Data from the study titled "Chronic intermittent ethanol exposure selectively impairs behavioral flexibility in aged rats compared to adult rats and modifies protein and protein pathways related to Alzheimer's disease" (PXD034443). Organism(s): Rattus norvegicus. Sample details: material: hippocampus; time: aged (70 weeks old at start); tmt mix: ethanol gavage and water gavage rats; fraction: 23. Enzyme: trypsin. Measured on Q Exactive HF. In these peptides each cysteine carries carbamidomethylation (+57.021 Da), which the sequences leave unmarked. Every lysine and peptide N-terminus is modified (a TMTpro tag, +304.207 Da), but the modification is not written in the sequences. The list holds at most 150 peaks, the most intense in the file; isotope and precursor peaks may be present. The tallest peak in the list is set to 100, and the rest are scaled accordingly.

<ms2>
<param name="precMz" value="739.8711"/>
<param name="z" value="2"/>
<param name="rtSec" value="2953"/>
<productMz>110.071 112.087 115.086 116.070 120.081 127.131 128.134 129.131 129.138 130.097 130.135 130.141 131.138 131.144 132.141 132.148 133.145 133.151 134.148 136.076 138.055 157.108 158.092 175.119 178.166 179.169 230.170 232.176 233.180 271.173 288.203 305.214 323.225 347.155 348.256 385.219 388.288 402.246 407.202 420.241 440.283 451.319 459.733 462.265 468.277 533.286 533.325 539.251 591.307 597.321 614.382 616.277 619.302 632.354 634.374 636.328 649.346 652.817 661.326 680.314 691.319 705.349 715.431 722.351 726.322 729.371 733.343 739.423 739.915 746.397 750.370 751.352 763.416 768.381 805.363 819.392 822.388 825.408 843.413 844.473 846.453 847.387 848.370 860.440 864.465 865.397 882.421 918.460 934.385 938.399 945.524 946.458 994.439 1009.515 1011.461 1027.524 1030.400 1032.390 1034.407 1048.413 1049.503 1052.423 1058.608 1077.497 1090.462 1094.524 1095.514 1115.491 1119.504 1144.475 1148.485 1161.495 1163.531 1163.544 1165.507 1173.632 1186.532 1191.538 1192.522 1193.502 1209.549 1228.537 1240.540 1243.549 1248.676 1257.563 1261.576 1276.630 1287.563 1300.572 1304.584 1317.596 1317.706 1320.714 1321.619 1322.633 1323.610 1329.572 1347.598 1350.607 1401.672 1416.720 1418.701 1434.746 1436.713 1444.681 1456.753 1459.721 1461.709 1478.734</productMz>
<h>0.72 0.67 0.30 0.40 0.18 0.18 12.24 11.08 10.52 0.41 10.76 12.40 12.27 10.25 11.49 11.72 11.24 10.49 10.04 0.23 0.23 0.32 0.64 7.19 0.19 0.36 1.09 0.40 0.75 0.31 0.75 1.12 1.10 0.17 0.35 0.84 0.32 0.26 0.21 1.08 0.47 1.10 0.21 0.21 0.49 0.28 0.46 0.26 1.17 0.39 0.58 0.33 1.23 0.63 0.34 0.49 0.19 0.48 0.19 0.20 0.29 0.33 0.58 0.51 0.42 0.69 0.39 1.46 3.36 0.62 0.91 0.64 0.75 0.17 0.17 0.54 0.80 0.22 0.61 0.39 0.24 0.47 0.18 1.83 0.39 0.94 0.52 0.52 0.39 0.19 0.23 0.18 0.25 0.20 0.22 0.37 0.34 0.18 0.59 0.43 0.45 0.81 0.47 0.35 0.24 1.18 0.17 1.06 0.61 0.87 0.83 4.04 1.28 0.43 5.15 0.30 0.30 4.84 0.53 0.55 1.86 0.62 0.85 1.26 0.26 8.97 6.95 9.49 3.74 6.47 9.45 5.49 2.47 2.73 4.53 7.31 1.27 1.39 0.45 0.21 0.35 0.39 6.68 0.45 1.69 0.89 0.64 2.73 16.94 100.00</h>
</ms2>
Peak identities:
112.087  imm(R-NH3)
127.131  tag reporter
128.134  tag reporter
129.131  tag reporter
129.138  tag reporter
130.135  tag reporter
130.141  tag reporter
131.138  tag reporter
131.144  tag reporter
132.141  tag reporter
132.148  tag reporter
133.145  tag reporter
133.151  tag reporter
134.148  tag reporter
136.076  imm(Y)
157.108  y1-H2O
158.092  y1-NH3
175.119  y1
271.173  y2-NH3
288.203  y2
305.214  cleaved tag
385.219  y3-NH3
402.246  y3
440.283  a1
468.277  b1
533.286  y4
591.307  a2
619.302  b2
632.354  y5
705.349  a3
729.371  y6-NH3
733.343  b3
746.397  y6
819.392  a4
843.413  y7-NH3
847.387  b4
860.440  y7
918.460  a5
946.458  b5
994.439  y8-NH3
1011.461  y8
1049.503  a6
1077.497  b6
1163.544  a7
1191.538  b7
1478.734  prec
Peptide matches:
1. YENNVMNIR with a sodium ion in place of a proton (+21.982 Da) (unlocalised) - 0.40